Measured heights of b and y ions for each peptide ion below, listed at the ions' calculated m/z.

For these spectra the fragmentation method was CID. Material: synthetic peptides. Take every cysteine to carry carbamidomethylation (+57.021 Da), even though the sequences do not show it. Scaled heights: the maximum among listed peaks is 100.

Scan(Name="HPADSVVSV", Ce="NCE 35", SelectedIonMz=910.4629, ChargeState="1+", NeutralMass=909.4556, moz=[304.187, 306.156, 403.255, 421.183, 490.287, 508.215, 605.314, 607.283, 676.351, 706.352, 773.404, 793.384], ab=[1.8, 2.9, 14.9, 8.7, 5.6, 4.3, 3.6, 36.7, 27.6, 100.0, 82.3, 50.8], assignment=["y3", "b3", "y4", "b4", "y5", "b5", "y6", "b6", "y7", "b7", "y8", "b8"])

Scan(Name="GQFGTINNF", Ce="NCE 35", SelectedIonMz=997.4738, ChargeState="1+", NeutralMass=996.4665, moz=[280.129, 333.156, 390.177, 394.172, 491.225, 507.256, 604.309, 608.304, 665.325, 718.352, 812.394, 832.395, 940.452], ab=[0.3, 1.3, 0.9, 6.0, 5.7, 9.7, 40.1, 5.1, 18.7, 17.4, 100.0, 43.6, 0.5], assignment=["y2", "b3", "b4", "y3", "b5", "y4", "b6", "y5", "y6", "b7", "y7", "b8", "y8"])

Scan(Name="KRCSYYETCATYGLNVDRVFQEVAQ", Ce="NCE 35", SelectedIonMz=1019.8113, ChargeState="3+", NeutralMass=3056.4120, moz=[317.182, 348.168, 445.234, 446.225, 494.221, 532.266, 544.745, 546.278, 574.283, 624.760, 660.279, 695.329, 709.375, 710.803, 721.352, 737.886, 792.334, 819.418, 820.420, 858.393, 877.387, 905.460, 934.409, 976.521, 983.943, 985.475, 987.435, 1041.456, 1088.483, 1091.548, 1100.521, 1119.507, 1169.041, 1182.052, 1190.616, 1242.575, 1248.514, 1263.584, 1304.659, 1306.605, 1307.100, 1319.551, 1371.126, 1417.743, 1420.598, 1420.660, 1456.179, 1474.765, 1583.662, 1637.828, 1640.683, 1738.876, 1753.767, 1809.913, 1867.810, 1969.944], ab=[0.6, 0.1, 0.2, 1.7, 1.2, 1.0, 0.5, 0.4, 3.1, 1.0, 3.3, 0.7, 0.6, 4.8, 3.0, 1.3, 12.2, 2.2, 2.2, 2.3, 14.0, 10.9, 9.9, 9.4, 14.4, 3.6, 15.3, 5.8, 1.4, 5.6, 1.2, 8.3, 36.7, 1.2, 2.8, 43.4, 2.0, 0.1, 4.8, 38.1, 38.1, 2.8, 47.7, 1.5, 100.0, 100.0, 69.3, 4.3, 0.7, 1.6, 0.4, 0.9, 0.1, 0.2, 0.2, 0.2], assignment=["y3", "b5^2+", "b3", "y4", "b7^2+", "b4", "b8^2+", "y9^2+", "y5", "b9^2+", "b10^2+", "b5", "y12^2+", "b11^2+", "y6", "y13^2+", "b12^2+", "y14^2+", "y7", "b6", "b14^2+", "y16^2+", "b15^2+", "y8", "b16^2+", "y17^2+", "b7", "b17^2+", "b8", "y9", "y19^2+", "b18^2+", "b19^2+", "y20^2+", "y10", "b20^2+", "b9", "y21^2+", "y11", "b21^2+", "y22^2+", "b10", "b22^2+", "y12", "b11", "b23^2+", "b24^2+", "y13", "b12", "y14", "b13", "y15", "b14", "y16", "b15", "y17"])

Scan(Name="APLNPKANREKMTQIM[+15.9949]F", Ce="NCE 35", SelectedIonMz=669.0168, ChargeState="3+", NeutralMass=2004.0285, moz=[282.181, 311.190, 313.122, 396.224, 403.730, 426.206, 493.277, 522.249, 546.301, 554.264, 610.349, 655.312, 657.321, 675.869, 692.409, 692.839, 726.393, 756.887, 786.352, 790.422, 805.413, 806.452, 846.964, 862.435, 914.447, 918.977, 920.482, 962.553, 967.503, 1043.490, 1091.596, 1384.671], ab=[2.3, 0.1, 11.3, 8.9, 0.1, 3.3, 1.3, 2.2, 3.7, 3.8, 6.5, 1.5, 8.1, 1.9, 3.4, 2.6, 6.5, 1.8, 1.6, 29.2, 58.3, 26.0, 100.0, 41.3, 2.1, 27.3, 22.3, 1.0, 3.5, 1.4, 0.6, 0.2], assignment=["b3", "b6^2+", "y2", "b4", "b8^2+", "y3", "b5", "y8^2+", "b10^2+", "y4", "b11^2+", "y5", "y10^2+", "b12^2+", "b7", "y11^2+", "b13^2+", "y12^2+", "y6", "b14^2+", "y13^2+", "b8", "b15^2+", "y14^2+", "y7", "y15^2+", "b16^2+", "b9", "y16^2+", "y8", "b10", "y11"])

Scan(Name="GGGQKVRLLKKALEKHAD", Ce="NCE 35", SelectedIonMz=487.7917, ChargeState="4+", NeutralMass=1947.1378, moz=[134.045, 172.072, 200.431, 205.082, 228.470, 235.622, 238.126, 264.150, 266.164, 300.130, 300.143, 304.503, 342.141, 342.201, 346.557, 356.685, 389.256, 392.203, 398.743, 412.935, 422.591, 428.225, 450.630, 456.251, 470.236, 474.624, 493.644, 507.647, 519.333, 520.298, 527.294, 536.342, 550.346, 576.840, 582.028, 583.380, 593.032, 599.278, 605.707, 612.039, 618.899, 633.382, 675.441, 683.395, 711.433, 712.362, 739.962, 783.400, 796.479, 804.009, 872.539, 909.563, 911.495, 1037.658, 1039.589, 1236.790], ab=[0.1, 2.0, 0.7, 10.8, 1.4, 0.7, 0.3, 0.5, 0.9, 4.5, 4.5, 0.8, 22.9, 22.9, 1.5, 6.9, 81.7, 13.1, 6.0, 30.2, 3.6, 6.4, 75.8, 19.5, 19.0, 16.5, 7.1, 18.4, 22.0, 26.0, 5.2, 16.5, 30.2, 100.0, 34.7, 21.6, 24.0, 21.5, 25.4, 33.7, 10.0, 7.9, 3.2, 7.2, 0.9, 15.0, 8.3, 16.4, 3.3, 13.9, 0.1, 4.7, 2.8, 2.6, 0.3, 0.1], assignment=["y1", "b3", "y5^3+", "y2", "b7^3+", "y4^2+", "y6^3+", "b6^2+", "b8^3+", "b4", "y5^2+", "y8^3+", "y3", "b7^2+", "b10^3+", "y6^2+", "b11^3+", "y7^2+", "b8^2+", "b12^3+", "y11^3+", "b5", "b13^3+", "y8^2+", "y4", "y12^3+", "b14^3+", "y13^3+", "b10^2+", "y9^2+", "b6", "b15^3+", "y14^3+", "y10^2+", "b16^3+", "b11^2+", "y15^3+", "y5", "b17^3+", "y16^3+", "b12^2+", "y11^2+", "b13^2+", "b7", "y12^2+", "y6", "b14^2+", "y7", "b8", "b15^2+", "b16^2+", "b9", "y8", "b10", "y9", "b12"])

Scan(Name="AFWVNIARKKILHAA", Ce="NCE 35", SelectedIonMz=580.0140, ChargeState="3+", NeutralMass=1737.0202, moz=[206.121, 219.113, 298.151, 405.192, 411.235, 504.261, 504.327, 524.319, 607.861, 617.891, 618.303, 652.414, 664.404, 667.425, 720.946, 731.388, 760.465, 780.509, 789.475, 802.425, 824.994, 833.999, 936.610, 958.526, 1086.621], ab=[0.1, 4.4, 1.7, 4.0, 1.7, 5.6, 5.6, 5.9, 4.2, 12.1, 10.3, 3.7, 1.8, 31.9, 4.8, 3.3, 100.0, 4.1, 28.9, 1.4, 7.0, 3.4, 0.4, 1.4, 0.7], assignment=["y4^2+", "b2", "y3", "b3", "y4", "b4", "y9^2+", "y5", "b10^2+", "y11^2+", "b5", "y6", "b11^2+", "y12^2+", "b12^2+", "b6", "y13^2+", "y7", "b13^2+", "b7", "b14^2+", "y14^2+", "y8", "b8", "b9"])

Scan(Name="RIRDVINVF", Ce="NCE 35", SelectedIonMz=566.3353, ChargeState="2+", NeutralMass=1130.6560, moz=[166.086, 265.155, 270.192, 271.164, 320.698, 377.240, 379.198, 426.294, 431.743, 434.262, 483.796, 488.285, 492.282, 541.320, 591.350, 640.389, 753.473, 862.478, 867.516, 966.584, 975.562], ab=[2.7, 5.6, 4.8, 43.4, 8.3, 8.4, 4.8, 72.8, 1.6, 100.0, 66.4, 1.0, 5.0, 80.8, 8.9, 2.1, 2.5, 2.6, 3.1, 2.6, 5.3], assignment=["y1", "y2", "b2", "b4^2+", "b5^2+", "b6^2+", "y3", "b3", "y7^2+", "b7^2+", "b8^2+", "y8^2+", "y4", "b4", "y5", "b5", "b6", "y7", "b7", "b8", "y8"])

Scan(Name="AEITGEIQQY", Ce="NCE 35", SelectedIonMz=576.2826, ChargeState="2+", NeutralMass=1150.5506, moz=[182.081, 201.087, 310.140, 314.171, 415.219, 438.198, 472.240, 551.282, 601.283, 680.325, 714.367, 737.346, 838.394, 842.425, 951.478, 970.484], ab=[13.5, 5.9, 14.6, 11.1, 15.4, 31.9, 6.7, 100.0, 92.2, 3.3, 45.7, 16.3, 28.6, 21.4, 2.9, 30.3], assignment=["y1", "b2", "y2", "b3", "b4", "y3", "b5", "y4", "b6", "y5", "b7", "y6", "y7", "b8", "y8", "b9"])

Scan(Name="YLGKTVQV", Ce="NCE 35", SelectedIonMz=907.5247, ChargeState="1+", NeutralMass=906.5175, moz=[277.155, 334.176, 345.213, 446.261, 462.271, 563.319, 574.356, 631.377, 662.387, 744.461, 790.446], ab=[1.3, 1.4, 0.3, 0.5, 15.9, 27.2, 8.7, 33.8, 100.0, 5.3, 77.9], assignment=["b2", "b3", "y3", "y4", "b4", "b5", "y5", "y6", "b6", "y7", "b7"])